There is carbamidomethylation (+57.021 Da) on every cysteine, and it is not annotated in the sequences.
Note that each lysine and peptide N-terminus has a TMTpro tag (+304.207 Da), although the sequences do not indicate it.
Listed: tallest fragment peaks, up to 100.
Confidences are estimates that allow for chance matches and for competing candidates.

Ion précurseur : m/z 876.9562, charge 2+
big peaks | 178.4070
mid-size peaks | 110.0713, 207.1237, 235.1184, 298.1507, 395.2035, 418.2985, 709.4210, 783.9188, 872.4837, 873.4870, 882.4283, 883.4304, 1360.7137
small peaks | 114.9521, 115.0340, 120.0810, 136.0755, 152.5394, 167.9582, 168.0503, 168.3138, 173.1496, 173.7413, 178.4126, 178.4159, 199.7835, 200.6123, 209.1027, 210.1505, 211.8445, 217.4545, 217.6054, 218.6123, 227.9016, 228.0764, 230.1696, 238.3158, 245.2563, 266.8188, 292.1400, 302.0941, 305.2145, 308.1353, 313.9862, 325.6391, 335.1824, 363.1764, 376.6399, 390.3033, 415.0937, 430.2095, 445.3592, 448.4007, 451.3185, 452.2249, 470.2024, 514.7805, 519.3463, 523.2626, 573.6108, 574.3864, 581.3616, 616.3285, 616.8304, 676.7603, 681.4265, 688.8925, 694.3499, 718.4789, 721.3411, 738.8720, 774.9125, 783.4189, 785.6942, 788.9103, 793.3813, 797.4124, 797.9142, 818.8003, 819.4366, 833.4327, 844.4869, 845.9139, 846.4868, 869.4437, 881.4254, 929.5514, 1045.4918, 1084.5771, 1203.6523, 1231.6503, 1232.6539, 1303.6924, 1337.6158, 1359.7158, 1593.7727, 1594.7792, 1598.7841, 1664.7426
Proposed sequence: LYQYPNFAGPHAA - almost certain
Molecular formula: C77[13C]7H118N18[15N]2O21 | Calculated mass: 1751.8956 Da | Precursor error: +1.3 ppm | Matched intensity: 23% | Cleavages seen: 8 of 12 | Protein: Eukaryotic translation initiation factor 2A (EIF2A, Q9BY44) | Residues: 200-212 | Species: Homo sapiens
Matched peaks: 298.1507 is y3+, 395.2035 is y4+, 452.2249 is y5+, 523.2626 is y6+, 881.4254 is y9+, 418.2985 is b1+, 581.3616 is b2+, 709.4210 is b3+, 872.4837 is b4+, 390.3033 is a1+, 681.4265 is a3+, 844.4869 is a4+, 110.0713 is imm H, 120.0810 is imm F, 136.0755 is imm Y, 305.2145 is intact tag, 873.4870 is b4+ M+1

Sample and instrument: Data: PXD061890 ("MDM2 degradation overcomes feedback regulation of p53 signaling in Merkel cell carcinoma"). Derived from Homo sapiens. Proteolysis: trypsin. Tandem mass spectra were obtained on Orbitrap Fusion Lumos by means of HCD fragmentation.